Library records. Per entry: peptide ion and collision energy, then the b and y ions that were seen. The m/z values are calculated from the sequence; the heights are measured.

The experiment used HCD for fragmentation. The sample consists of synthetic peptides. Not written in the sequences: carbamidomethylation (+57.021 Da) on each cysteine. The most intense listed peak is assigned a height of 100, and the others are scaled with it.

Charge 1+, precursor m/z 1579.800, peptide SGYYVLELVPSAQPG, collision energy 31
173.0921/8 [y2] 301.1506/4 [y3] 308.1241/25 [b3] 471.1874/35 [b4]
556.2725/77 [y6] 570.2559/63 [b5] 655.3409/27 [y7] 683.3399/41 [b6]
812.3825/100 [b7] 897.4677/17 [y9] 925.4666/65 [b8] 1024.5350/20 [b9]

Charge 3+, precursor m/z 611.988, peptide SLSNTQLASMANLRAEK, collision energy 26
147.1128/1 [y1] 201.1234/18 [b2] 288.1554/3 [b3] 510.2688/2 [y9²⁺]
545.7873/5 [y10²⁺] 602.3293/7 [y11²⁺] 666.3586/8 [y12²⁺] 716.8824/11 [y13²⁺]
730.4206/2 [y6] 773.9039/14 [y14²⁺] 801.4577/3 [y7] 817.4200/100 [y15²⁺]
1019.5302/3 [y9] 1090.5674/4 [y10] 1203.6514/2 [y11]

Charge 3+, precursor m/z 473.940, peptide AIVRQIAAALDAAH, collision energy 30
156.0768/100 [y1] 185.1284/33 [b2] 227.1139/38 [y2] 263.6346/12 [y5²⁺]
284.6819/22 [b5²⁺] 298.1510/32 [y3] 341.2239/13 [b6²⁺] 376.7425/15 [b7²⁺]
412.2610/7 [b8²⁺] 413.1779/68 [y4] 440.2980/8 [b4] 526.2620/62 [y5]
568.3566/88 [b5] 568.8122/7 [y11²⁺] 597.2991/43 [y6] 618.3464/69 [y12²⁺]
668.3362/70 [y7] 681.4406/51 [b6] 739.3734/20 [y8] 752.4777/50 [b7]
823.5148/42 [b8] 894.5519/29 [b9]

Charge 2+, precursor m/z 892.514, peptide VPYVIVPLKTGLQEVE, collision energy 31
148.0604/6 [y1] 197.1284/22 [b2] 247.1288/9 [y2] 360.1918/100 [b3]
376.1714/2 [y3] 459.2602/56 [b4] 504.2300/2 [y4] 557.3112/1 [y10²⁺]
572.3442/85 [b5] 671.4127/35 [b6] 704.9318/1 [b13²⁺] 768.4655/1 [b7]
769.4531/9 [b14²⁺] 775.3832/4 [y7] 818.9872/3 [b15²⁺] 842.9796/1 [y15²⁺]
881.5495/3 [b8] 903.4782/8 [y8] 1016.5623/3 [y9] 1110.6921/1 [b10]
1113.6150/93 [y10] 1212.6835/31 [y11] 1280.7977/3 [b12] 1325.7675/22 [y12]
1408.8562/3 [b13] 1424.8359/7 [y13] 1537.8988/2 [b14] 1587.8993/5 [y14]

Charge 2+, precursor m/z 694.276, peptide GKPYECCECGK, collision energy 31
186.1237/17 [b2] 204.1343/4 [y2] 364.1649/5 [y3] 493.2075/1 [y4]
592.7121/1 [b9²⁺] 601.7174/100 [y9²⁺] 653.2382/4 [y5] 665.7649/1 [y10²⁺]
813.2688/7 [y6] 942.3114/18 [y7] 1024.3862/1 [b8] 1105.3748/12 [y8]
1202.4275/40 [y9]

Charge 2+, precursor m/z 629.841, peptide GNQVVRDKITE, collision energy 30
148.0604/17 [y1] 172.0717/14 [b2] 249.1081/100 [y2] 300.1302/45 [b3]
362.1922/7 [y3] 399.1987/17 [b4] 449.2487/17 [b8²⁺] 490.2871/7 [y4]
498.2671/7 [b5] 505.7907/79 [b9²⁺] 544.3090/10 [y9²⁺] 556.3146/41 [b10²⁺]
654.3682/10 [b6] 761.4152/17 [y6] 769.3951/14 [b7] 860.4836/24 [y7]
897.4901/62 [b8] 959.5520/21 [y8] 1010.5742/52 [b9]

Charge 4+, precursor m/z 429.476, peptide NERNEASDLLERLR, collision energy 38
175.1190/31 [y1] 222.6557/16 [y3²⁺] 244.0928/4 [b2] 287.1770/4 [y4²⁺]
288.2030/9 [y2] 322.1433/2 [b5²⁺] 343.7190/19 [y5²⁺] 400.1939/9 [b3]
400.2610/100 [y6²⁺] 444.3041/4 [y3] 457.7745/28 [y7²⁺] 491.2707/9 [y12³⁺]
501.2906/81 [y8²⁺] 514.2368/7 [b4] 515.2334/1 [b9²⁺] 534.2849/6 [y13³⁺]
536.8091/20 [y9²⁺] 573.3467/5 [y4] 601.3304/3 [y10²⁺] 643.2794/8 [b5]
658.3519/3 [y11²⁺] 686.4308/3 [y5]

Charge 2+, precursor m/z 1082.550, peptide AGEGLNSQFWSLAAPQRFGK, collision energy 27
428.2140/6 [b5] 507.3038/7 [y4] 732.4152/100 [y6] 757.3475/8 [b8]
803.4523/44 [y7] 868.9470/10 [y15²⁺] 874.4894/32 [y8] 904.4159/8 [b9]
953.9998/17 [y17²⁺] 987.5734/13 [y9] 1018.5211/19 [y18²⁺] 1047.0317/7 [y19²⁺]
1090.4952/7 [b10] 1260.6848/28 [y11] 1361.6484/10 [b13] 1407.7532/20 [y12]
1432.6855/12 [b14] 1535.8118/5 [y13] 1622.8438/13 [y14] 1736.8867/6 [y15]

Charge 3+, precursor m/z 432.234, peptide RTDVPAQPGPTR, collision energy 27
175.1190/2 [y1] 264.1505/24 [y5²⁺] 285.1557/21 [b5²⁺] 320.6743/6 [b6²⁺]
373.1830/12 [b3] 373.2194/3 [y3] 430.2408/11 [y4] 472.2514/61 [b4]
510.2671/4 [b10²⁺] 527.2936/100 [y5] 640.3413/36 [b6] 655.3522/2 [y6]
768.3999/12 [b7]

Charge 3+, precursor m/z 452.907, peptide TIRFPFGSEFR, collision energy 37
175.1190/33 [y1] 186.1237/4 [b3²⁺] 215.1390/6 [b2] 259.6579/8 [b4²⁺]
308.1843/12 [b5²⁺] 322.1874/74 [y2] 371.2401/67 [b3] 420.2060/2 [y7²⁺]
451.2299/14 [y3] 518.3085/88 [b4] 538.2620/20 [y4] 571.7907/18 [y9²⁺]
595.2834/100 [y5] 615.3613/8 [b5] 628.3328/8 [y10²⁺] 742.3519/23 [y6]
762.4297/3 [b6] 819.4512/3 [b7] 839.4046/9 [y7] 906.4832/2 [b8]
986.4730/4 [y8]